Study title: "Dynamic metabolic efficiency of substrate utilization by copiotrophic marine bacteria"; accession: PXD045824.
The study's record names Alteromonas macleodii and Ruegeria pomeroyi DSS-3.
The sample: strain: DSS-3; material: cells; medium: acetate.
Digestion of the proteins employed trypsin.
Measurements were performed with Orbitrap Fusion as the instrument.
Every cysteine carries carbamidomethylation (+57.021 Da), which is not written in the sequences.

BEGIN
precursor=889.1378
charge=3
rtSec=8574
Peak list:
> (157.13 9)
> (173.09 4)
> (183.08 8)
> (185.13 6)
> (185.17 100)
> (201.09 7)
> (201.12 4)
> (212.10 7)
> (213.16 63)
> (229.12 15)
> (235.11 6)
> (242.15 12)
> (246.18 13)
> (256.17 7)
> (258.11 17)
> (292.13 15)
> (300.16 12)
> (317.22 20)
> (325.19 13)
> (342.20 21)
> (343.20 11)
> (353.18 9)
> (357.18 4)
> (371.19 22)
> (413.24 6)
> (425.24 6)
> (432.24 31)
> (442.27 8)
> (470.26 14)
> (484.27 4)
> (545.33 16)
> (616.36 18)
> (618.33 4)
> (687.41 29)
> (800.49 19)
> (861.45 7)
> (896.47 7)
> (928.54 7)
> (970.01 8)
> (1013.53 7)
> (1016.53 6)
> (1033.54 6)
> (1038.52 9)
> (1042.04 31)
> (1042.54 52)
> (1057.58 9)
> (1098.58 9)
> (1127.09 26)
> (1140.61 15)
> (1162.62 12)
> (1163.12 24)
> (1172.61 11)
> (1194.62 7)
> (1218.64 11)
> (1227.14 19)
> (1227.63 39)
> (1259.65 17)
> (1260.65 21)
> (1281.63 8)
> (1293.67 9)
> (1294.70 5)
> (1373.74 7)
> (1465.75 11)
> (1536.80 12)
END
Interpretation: LVEAGIGSFAALAALSDEQIAAIDAVK + a sodium ion in place of a proton (+21.982 Da) (site open)
Confidence in the match: fairly high
Protein's organism: Ruegeria pomeroyi | Neutral mass: 2664.392 Da
Assignments: 157.13 AL-CO internal | 173.09 EA-CO internal | 183.08 EA-H2O internal | 185.13 AL internal | 185.17 a2 | 201.09 EA internal | 201.12 LS internal | 213.16 b2 | 229.12 VE internal | 235.11 SF internal | 242.15 QI internal | 246.18 y2 | 256.17 AAL internal | 258.11 EQ internal | 292.13 GSF internal | 300.16 VEA internal | 317.22 y3 | 342.20 b3 | 343.20 AALS internal | 353.18 EQI-H2O internal | 357.18 VEAG internal | 371.19 EQI internal | 413.24 b4 | 432.24 y4 | 442.27 a5 | 470.26 b5 | 545.33 y5 | 616.36 y6 | 687.41 y7 | 800.49 y8 | 896.47 y18^2 | 928.54 y9 | 970.01 y19^2 | 1013.53 y20^2 | 1016.53 b11 | 1033.54 y21-NH3^2 | 1042.04 y21^2 | 1042.54 y21^2+i | 1057.58 y10 | 1098.58 y22^2 | 1127.09 y23^2 | 1162.62 y24^2 | 1163.12 y24^2+i | 1194.62 y11 | 1218.64 y25-NH3^2 | 1227.14 y25^2 | 1281.63 y12 | 1465.75 y14 | 1536.80 y15